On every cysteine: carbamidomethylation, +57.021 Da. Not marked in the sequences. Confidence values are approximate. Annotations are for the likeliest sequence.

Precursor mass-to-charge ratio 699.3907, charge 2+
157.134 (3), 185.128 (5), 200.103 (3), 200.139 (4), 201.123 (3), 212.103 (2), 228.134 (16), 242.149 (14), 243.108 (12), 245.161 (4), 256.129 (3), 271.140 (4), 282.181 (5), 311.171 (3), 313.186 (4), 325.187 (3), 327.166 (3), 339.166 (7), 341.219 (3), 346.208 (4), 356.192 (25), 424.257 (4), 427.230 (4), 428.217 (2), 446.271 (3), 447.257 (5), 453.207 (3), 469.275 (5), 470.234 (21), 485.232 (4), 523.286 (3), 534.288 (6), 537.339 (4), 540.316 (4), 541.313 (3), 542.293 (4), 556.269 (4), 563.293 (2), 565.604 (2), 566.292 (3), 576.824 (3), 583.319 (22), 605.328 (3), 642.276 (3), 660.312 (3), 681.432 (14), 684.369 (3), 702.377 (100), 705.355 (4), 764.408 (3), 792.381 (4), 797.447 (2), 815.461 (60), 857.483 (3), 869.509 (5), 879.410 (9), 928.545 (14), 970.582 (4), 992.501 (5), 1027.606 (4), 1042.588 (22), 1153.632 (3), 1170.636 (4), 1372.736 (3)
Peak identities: 200.103 is int(GAA); 200.139 is a_2; 201.123 is y_2-17; 228.134 is b_2; 242.149 is int(LQ); 243.108 is int(QN); 256.129 is int(PAS); 282.181 is int(IPA); 339.166 is b_3-17; 341.219 is int(NII); 346.208 is y_4; 356.192 is b_3; 447.257 is y_5; 453.207 is b_4-17; 469.275 is int(LQNI); 470.234 is b_4; 485.232 is int(PASTGA); 534.288 is y_6; 566.292 is b_5-17; 576.824 is y_12-18^2+; 583.319 is b_5; 605.328 is y_7; 684.369 is y_8-18; 702.377 is y_8; 797.447 is y_9-18; 815.461 is y_9; 928.545 is y_10; 1042.588 is y_11; 1170.636 is y_12
Sequence: [Carbamyl]-ALQNIIPASTGAAK
Match confidence: 99%
Modifications: carbamylation on the N-terminus; Calculated monoisotopic mass: 1396.7674 Da; Precursor mass error: -0.4 ppm; Explained intensity: 73%; Species: Homo sapiens; Residues whose order the peaks leave open: A1-L2, G11-K14

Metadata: Sampled organism(s): Homo sapiens. Experimental condition: strain: NB4; material: cells; medium: RPMI-1640; method: label-free nanoLC-MS/MS, Q Exactive, Top10 HCD. Fragmentation technique: HCD.